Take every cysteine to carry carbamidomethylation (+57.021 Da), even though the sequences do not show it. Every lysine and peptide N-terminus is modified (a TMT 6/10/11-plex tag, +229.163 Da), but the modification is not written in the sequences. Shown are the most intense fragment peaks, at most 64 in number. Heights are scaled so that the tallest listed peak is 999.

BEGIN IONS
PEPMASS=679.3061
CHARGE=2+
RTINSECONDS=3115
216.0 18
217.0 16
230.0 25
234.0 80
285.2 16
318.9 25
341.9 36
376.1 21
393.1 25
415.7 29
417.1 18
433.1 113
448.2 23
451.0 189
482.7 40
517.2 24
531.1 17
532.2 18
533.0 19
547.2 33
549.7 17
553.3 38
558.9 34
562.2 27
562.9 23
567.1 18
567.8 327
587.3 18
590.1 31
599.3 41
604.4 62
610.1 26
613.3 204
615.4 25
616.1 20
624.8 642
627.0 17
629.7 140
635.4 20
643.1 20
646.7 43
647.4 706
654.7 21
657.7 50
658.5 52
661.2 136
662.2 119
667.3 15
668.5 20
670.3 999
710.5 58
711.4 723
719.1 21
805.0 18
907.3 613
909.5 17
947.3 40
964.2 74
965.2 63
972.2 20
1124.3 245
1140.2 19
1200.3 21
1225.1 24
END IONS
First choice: YCGTPVGCTN, 0.99
Elemental formula: C53[13C]4H89N14[15N]O19S2; Explained intensity: 58%; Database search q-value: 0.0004; Protein match: Sodium/glucose cotransporter 1 (Slc5a1, Q8C3K6); Location: 354-363; Peptide ends: one end was not made by the enzyme; Residues whose order the peaks leave open: P5-V6, T9-N10
Peak assignments: y2 = 234.0 | y4 = 451.0 | y6 = 647.4 | b1 = 393.1 | b2 = 553.3 | b3 = 610.1 | b4 = 711.4 | b6 = 907.3 | b7 = 964.2 | b8 = 1124.3 | y3-H2O = 376.1 | y4-H2O = 433.1 | precursor-H2O^2+ = 670.3

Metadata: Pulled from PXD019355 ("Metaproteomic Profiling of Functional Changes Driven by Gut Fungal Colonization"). The sample material stems from Mus musculus. Sample details: material: jejunal tissue. Digested with trypsin. Spectra from Orbitrap Fusion Lumos, fragmentation method CID. The fragment scans are low resolution (about ±0.5 m/z).